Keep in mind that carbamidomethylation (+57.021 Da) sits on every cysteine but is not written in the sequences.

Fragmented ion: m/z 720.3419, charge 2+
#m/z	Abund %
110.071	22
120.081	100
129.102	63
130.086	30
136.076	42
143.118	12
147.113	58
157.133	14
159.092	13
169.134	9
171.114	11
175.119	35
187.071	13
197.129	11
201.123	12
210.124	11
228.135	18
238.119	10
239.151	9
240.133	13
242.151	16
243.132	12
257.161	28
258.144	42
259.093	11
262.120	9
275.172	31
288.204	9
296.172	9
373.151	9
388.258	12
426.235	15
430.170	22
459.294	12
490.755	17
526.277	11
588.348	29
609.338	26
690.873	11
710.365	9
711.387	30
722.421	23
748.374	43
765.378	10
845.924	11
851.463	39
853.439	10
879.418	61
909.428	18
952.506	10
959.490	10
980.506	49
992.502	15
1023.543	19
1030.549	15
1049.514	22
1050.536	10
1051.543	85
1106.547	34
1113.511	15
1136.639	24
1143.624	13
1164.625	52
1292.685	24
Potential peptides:
1. EGFGGLMCSAAAIR	99%
Mass error: -0.3 ppm
Matched intensity: 28%
Cleavages seen: 9 of 13
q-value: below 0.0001
Protein: Laminin subunit beta-3 (LAMB3, Q13751)
Location: 504-517
Observed mass: 1438.669 Da
Residues whose order the peaks leave open: E1-G2, S9-A12
Peak labels: y1 = 175.119, y2 = 288.204, y6 = 588.348, y7 = 748.374, y8 = 879.418, y9 = 992.502, y10 = 1049.514, y11 = 1106.547, b2 = 187.071, b4-H2O = 373.151, b5-H2O = 430.170, internal GGL = 228.135, internal GFG = 262.120, imm(F) = 120.081

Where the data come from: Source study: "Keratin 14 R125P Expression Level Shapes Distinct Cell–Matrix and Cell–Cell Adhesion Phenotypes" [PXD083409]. Organism(s): Homo sapiens. The study asks how the expression level of the dominant keratin 14 R125P mutation, which causes epidermolysis bullosa simplex, reshapes the adhesome and matrisome. Integrin adhesion complexes were isolated from isogenic human keratinocyte lines expressing defined ratios of wild-type and mutant K14 and quantified by label-free spectral-count proteomics. Sample conditions: material: integrin adhesion complexes from keratinocytes; time: 72 h culture; extract: DTBP-crosslinked integrin adhesion complex isolation, in-gel trypsin digestion. Proteolysis was carried out with trypsin. Recorded on Q Exactive HF.